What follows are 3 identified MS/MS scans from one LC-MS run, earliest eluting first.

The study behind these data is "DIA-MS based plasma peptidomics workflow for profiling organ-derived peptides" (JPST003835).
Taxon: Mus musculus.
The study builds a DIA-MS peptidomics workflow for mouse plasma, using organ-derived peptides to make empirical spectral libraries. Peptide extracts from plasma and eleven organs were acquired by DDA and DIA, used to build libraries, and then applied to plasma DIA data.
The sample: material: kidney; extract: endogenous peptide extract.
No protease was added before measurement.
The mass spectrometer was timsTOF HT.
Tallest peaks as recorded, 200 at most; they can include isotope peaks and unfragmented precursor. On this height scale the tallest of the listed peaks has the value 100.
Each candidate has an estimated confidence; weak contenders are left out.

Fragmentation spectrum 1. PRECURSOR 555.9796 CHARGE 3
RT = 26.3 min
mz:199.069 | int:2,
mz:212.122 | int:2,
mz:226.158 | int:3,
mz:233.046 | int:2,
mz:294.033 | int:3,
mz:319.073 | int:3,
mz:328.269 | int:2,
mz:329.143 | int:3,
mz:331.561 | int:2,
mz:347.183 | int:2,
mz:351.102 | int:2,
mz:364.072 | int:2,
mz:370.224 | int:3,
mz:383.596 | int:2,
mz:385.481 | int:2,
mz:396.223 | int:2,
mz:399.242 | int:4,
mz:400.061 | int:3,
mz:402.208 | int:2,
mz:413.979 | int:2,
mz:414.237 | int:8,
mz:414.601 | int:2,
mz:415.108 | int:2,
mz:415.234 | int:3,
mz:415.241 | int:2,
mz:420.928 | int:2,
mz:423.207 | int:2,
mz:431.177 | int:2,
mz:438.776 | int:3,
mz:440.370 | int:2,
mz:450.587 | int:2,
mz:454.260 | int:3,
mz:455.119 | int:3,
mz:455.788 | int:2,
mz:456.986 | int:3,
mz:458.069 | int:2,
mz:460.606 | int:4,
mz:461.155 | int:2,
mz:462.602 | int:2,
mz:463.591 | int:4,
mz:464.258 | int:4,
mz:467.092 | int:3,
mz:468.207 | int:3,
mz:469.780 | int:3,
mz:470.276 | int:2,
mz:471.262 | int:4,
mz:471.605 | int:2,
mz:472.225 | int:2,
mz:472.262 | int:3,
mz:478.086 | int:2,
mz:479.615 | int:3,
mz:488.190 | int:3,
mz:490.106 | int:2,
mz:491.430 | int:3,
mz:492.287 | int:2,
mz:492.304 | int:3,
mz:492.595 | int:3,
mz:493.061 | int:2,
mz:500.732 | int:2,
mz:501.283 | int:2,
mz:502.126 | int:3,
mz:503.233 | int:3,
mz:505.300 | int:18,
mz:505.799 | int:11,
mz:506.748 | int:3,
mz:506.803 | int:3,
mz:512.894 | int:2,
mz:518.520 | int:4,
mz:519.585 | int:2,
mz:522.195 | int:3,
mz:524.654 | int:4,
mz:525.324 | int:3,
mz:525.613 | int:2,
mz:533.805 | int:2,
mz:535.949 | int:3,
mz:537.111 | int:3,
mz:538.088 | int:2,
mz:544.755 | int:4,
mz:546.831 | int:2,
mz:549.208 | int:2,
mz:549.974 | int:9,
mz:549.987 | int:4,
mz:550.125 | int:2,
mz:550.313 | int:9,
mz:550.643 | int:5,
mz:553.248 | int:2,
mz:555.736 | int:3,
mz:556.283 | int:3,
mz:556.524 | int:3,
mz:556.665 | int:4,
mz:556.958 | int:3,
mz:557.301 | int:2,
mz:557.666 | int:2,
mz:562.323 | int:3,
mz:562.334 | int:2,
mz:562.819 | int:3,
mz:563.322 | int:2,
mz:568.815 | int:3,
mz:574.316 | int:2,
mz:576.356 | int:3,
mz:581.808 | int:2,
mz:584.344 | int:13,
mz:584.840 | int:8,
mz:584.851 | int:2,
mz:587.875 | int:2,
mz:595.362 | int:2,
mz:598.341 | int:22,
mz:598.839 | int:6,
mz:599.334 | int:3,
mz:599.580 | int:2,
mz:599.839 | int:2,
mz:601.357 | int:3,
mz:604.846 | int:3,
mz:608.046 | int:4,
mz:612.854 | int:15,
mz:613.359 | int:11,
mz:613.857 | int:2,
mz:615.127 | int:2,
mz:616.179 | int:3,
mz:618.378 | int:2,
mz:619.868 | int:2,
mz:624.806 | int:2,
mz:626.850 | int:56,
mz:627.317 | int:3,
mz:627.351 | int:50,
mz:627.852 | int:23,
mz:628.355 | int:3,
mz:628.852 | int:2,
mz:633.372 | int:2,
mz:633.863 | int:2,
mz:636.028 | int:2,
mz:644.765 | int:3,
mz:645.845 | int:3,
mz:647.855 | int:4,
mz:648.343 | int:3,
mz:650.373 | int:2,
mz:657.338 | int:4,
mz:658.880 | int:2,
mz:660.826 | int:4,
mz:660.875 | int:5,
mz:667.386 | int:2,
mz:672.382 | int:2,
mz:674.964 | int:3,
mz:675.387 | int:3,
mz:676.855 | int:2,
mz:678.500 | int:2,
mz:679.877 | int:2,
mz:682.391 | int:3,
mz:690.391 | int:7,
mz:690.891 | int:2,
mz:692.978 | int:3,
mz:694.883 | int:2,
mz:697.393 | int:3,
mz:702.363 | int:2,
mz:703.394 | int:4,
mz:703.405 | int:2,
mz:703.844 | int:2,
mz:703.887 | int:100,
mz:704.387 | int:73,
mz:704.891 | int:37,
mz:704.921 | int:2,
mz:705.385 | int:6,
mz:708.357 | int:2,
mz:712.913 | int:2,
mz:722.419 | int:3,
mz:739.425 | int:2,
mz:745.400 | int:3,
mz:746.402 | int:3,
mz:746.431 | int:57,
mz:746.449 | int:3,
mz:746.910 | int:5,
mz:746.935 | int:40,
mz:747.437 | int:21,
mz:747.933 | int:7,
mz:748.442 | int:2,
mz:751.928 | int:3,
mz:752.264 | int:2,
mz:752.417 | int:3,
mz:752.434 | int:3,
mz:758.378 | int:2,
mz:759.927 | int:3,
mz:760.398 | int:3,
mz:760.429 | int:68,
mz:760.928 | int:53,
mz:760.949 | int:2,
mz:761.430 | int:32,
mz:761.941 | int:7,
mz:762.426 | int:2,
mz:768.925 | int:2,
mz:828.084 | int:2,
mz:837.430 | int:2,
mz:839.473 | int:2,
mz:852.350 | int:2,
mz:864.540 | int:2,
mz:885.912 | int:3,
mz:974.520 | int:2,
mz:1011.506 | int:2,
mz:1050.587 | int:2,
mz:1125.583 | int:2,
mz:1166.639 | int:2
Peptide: ARVSAPRSLAWGPGLQ (confidence 90%)
Mods: none; Molecular formula: C74H120N24O20; Protein's organism: Mus musculus
Marked peaks:
ion	m/z
y4	414.237
y5	471.262
y6	657.338
b9²⁺	469.780
b10²⁺	505.300
b11²⁺	598.341
b12²⁺	626.850
b14²⁺	703.887
b15²⁺	760.429
y4-H2O	396.223
b14-H2O²⁺	694.883
p-H2O³⁺	549.974
y5 iso1	472.262
b10²⁺ iso1	505.799
p-H2O³⁺ iso1	550.313
p-H2O³⁺ iso2	550.643
b11²⁺ iso1	598.839
b12²⁺ iso1	627.351
b12²⁺ iso2	627.852
b12²⁺ iso3	628.355
b14²⁺ iso1	704.387
b14²⁺ iso2	704.891
b15²⁺ iso1	760.928
b15²⁺ iso2	761.430

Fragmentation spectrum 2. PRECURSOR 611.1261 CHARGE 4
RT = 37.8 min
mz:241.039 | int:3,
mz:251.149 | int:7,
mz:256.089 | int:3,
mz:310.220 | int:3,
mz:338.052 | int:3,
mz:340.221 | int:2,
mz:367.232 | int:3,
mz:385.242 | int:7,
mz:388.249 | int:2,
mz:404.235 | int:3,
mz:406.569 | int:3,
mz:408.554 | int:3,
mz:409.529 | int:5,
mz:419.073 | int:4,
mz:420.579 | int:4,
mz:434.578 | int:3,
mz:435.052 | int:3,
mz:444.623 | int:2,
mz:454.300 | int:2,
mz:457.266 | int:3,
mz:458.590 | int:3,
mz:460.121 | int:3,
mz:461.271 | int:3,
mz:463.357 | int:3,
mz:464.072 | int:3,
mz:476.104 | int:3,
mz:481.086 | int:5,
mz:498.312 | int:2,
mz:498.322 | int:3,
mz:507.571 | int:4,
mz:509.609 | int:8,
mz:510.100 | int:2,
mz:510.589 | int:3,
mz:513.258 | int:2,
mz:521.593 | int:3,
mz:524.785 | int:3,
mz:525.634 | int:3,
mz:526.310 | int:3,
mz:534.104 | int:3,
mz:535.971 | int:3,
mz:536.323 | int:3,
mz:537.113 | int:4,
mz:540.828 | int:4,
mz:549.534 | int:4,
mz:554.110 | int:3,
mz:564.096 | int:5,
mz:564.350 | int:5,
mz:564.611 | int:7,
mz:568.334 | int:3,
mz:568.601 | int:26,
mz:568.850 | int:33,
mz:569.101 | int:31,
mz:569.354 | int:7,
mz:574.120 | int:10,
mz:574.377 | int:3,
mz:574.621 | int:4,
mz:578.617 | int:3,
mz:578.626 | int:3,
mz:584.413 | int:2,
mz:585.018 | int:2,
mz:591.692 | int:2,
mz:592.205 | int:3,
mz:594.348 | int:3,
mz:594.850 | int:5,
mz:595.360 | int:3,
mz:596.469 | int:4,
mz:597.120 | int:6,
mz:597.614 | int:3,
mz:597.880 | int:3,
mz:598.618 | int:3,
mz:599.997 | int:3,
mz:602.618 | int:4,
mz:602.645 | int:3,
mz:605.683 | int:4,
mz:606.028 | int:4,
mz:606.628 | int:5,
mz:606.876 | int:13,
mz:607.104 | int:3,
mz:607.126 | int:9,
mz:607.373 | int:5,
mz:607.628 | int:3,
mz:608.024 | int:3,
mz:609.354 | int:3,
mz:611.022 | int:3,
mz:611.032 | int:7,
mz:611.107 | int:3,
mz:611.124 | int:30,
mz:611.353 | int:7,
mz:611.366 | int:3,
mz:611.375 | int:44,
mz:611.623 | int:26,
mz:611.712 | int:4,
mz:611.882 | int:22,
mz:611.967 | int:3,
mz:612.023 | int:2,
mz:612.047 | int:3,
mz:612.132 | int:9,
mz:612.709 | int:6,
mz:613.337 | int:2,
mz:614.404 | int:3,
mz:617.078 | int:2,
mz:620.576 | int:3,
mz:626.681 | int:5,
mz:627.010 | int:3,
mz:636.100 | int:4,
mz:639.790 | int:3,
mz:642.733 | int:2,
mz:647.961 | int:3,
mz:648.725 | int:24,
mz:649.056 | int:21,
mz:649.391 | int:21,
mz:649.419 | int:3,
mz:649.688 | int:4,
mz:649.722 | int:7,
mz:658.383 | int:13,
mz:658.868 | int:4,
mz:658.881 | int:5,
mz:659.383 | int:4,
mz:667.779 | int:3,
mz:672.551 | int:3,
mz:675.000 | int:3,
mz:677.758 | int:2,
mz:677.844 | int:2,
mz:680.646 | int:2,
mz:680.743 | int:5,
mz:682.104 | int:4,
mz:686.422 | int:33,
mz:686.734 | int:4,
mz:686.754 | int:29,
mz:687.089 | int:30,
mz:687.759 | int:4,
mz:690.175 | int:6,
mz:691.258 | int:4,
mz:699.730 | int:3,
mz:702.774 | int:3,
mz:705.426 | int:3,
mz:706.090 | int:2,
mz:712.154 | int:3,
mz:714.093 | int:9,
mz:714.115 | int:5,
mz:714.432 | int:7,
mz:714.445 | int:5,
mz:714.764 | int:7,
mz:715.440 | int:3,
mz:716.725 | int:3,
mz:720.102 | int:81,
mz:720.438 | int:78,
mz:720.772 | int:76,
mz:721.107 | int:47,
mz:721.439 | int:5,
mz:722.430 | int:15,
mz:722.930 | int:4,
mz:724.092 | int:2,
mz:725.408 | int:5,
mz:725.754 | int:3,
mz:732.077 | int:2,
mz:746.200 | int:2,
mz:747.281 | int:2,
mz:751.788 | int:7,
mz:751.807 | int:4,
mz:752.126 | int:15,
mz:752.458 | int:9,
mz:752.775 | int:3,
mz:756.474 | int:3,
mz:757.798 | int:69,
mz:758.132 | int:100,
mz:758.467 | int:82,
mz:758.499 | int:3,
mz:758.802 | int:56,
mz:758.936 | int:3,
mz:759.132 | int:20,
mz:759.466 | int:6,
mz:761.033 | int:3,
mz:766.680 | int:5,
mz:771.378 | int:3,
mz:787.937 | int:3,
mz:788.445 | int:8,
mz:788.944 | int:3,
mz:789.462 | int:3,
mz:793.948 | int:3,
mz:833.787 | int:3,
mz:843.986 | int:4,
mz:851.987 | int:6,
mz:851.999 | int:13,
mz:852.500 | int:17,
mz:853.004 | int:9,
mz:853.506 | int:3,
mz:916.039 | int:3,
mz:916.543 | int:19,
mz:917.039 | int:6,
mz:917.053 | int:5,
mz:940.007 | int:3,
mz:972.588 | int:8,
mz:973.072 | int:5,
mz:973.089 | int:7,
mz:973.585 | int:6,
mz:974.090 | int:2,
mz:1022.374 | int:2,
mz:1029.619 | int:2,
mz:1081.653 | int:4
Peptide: GLLTILKKMKQKERELRLLM (confidence 99%)
Mods: none; Molecular formula: C109H201N31O27S2; Protein's organism: Mus musculus
Marked peaks:
ion	m/z
y9²⁺	594.348
y10²⁺	658.383
y11²⁺	722.430
y12²⁺	787.937
y12³⁺	525.634
y13²⁺	851.999
y13³⁺	568.334
y14²⁺	916.039
y15²⁺	972.588
y15³⁺	648.725
y16³⁺	686.422
y17³⁺	720.102
y18³⁺	757.798
y18⁴⁺	568.601
b4	385.242
b5	498.322
b13²⁺	756.474
y7-NH3²⁺	457.266
b4-H2O	367.232
b18-NH3²⁺	1081.653
p-H2O⁴⁺	606.628
p-NH3⁴⁺	606.876
p⁴⁺	611.124
y18⁴⁺ iso1	568.850
y18⁴⁺ iso2	569.101
y18⁴⁺ iso3	569.354
p-NH3⁴⁺ iso1	607.126
p-NH3⁴⁺ iso2	607.373
p-NH3⁴⁺ iso3	607.628
p⁴⁺ iso1	611.375
p⁴⁺ iso2	611.623
y15³⁺ iso1	649.056
y15³⁺ iso2	649.391
y15³⁺ iso3	649.722
y10²⁺ iso1	658.881
y10²⁺ iso2	659.383
y16³⁺ iso1	686.754
y16³⁺ iso2	687.089
y17³⁺ iso1	720.438
y17³⁺ iso2	720.772
y17³⁺ iso3	721.107
y11²⁺ iso1	722.930
y18³⁺ iso1	758.132
y18³⁺ iso2	758.467
y18³⁺ iso3	758.802
y13²⁺ iso1	852.500
y13²⁺ iso2	853.004
y13²⁺ iso3	853.506
y15²⁺ iso1	973.089
y15²⁺ iso2	973.585
y15²⁺ iso3	974.090

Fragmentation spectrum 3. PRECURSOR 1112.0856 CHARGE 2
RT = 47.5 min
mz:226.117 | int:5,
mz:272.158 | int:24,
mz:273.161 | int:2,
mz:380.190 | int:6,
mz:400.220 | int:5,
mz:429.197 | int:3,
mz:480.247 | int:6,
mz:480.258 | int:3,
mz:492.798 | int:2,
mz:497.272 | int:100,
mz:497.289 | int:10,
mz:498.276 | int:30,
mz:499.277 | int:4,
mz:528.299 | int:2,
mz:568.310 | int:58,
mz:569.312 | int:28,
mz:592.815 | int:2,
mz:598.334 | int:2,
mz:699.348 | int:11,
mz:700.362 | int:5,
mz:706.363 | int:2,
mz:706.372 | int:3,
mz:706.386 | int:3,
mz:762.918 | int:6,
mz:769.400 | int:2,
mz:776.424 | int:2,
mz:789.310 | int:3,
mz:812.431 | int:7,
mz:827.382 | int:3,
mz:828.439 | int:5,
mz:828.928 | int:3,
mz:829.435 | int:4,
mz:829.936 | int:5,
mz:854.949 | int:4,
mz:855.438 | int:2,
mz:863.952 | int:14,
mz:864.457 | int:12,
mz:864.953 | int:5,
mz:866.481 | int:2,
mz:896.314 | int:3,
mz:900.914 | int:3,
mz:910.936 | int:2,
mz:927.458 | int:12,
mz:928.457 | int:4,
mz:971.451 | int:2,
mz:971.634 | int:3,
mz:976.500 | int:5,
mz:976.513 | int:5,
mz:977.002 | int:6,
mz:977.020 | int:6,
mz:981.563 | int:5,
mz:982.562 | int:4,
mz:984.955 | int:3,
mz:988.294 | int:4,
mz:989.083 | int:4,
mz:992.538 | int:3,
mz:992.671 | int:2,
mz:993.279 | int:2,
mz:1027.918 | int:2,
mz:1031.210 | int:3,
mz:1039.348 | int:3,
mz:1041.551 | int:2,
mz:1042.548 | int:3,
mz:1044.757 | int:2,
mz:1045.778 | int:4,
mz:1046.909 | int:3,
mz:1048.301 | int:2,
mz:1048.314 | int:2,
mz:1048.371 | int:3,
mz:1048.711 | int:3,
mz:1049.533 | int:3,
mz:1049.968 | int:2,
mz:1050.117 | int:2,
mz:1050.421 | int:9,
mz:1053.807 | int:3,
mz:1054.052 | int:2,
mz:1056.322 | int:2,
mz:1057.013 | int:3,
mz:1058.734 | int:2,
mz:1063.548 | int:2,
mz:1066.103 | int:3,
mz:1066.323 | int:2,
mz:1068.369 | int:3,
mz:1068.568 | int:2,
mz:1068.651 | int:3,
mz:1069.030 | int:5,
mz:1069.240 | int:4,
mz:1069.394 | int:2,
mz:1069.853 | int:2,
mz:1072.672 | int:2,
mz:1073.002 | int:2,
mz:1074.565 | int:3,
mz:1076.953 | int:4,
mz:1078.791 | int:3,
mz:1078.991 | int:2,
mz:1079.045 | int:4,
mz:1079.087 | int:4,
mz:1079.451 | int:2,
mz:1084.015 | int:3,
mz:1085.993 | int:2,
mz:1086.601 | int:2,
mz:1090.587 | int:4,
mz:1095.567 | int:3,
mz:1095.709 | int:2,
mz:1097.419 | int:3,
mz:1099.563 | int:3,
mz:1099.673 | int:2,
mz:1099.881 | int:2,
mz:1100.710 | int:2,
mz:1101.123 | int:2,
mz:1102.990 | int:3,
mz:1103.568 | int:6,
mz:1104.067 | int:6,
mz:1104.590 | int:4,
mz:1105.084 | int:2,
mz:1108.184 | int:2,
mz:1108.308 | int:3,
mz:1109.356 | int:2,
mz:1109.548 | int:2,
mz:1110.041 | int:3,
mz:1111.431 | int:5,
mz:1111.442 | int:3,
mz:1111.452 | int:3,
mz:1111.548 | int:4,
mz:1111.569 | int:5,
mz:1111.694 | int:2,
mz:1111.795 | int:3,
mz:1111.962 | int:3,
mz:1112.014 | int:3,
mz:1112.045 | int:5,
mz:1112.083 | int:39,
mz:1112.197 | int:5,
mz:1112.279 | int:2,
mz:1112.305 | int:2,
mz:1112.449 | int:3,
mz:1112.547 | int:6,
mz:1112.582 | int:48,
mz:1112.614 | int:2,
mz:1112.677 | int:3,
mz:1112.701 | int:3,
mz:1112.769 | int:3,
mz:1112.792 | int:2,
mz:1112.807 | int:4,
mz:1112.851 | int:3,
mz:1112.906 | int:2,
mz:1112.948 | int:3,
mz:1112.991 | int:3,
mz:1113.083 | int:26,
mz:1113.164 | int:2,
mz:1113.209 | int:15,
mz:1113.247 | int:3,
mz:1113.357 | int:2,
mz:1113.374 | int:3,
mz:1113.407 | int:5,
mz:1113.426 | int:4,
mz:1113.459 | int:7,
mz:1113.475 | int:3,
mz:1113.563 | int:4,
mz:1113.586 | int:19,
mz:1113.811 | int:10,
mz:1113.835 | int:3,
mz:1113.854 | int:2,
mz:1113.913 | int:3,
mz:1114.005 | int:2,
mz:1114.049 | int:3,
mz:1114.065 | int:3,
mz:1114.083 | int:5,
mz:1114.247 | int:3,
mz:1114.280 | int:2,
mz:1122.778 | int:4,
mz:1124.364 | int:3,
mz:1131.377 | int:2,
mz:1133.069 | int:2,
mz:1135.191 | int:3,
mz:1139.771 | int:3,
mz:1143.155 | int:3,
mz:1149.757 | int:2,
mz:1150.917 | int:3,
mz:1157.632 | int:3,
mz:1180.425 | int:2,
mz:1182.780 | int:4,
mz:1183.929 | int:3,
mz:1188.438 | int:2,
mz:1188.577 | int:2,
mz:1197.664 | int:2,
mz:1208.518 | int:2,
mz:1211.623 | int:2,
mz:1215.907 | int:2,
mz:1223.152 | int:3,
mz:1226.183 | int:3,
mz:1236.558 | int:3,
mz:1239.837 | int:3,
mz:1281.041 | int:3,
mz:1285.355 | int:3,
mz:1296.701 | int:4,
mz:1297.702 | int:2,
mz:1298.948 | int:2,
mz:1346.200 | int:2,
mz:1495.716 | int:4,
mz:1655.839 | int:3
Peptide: AGVWLARNLSDIDLMAPQPGV (confidence 90%)
Mods: none; Molecular formula: C99H159N27O29S; Protein's organism: Mus musculus
Marked peaks:
ion	m/z
y3	272.158
y4	400.220
y5	497.272
y6	568.310
y7	699.348
y8	812.431
y9	927.458
b6	598.334
b9	981.563
b12	1296.701
b13²⁺	706.372
b14²⁺	762.918
b15	1655.839
b15²⁺	828.439
b16²⁺	863.952
b18²⁺	976.513
y5-NH3	480.247
b16-H2O²⁺	854.949
b16-NH3²⁺	855.438
p-NH3²⁺	1103.568
p²⁺	1112.083
int. PQ	226.117
y3 iso1	273.161
y5 iso1	498.276
y5 iso2	499.277
y6 iso1	569.312
b16²⁺ iso1	864.457
b16²⁺ iso2	864.953
y9 iso1	928.457
b18²⁺ iso1	977.020
b9 iso1	982.562
p-NH3²⁺ iso1	1104.067
b12 iso1	1297.702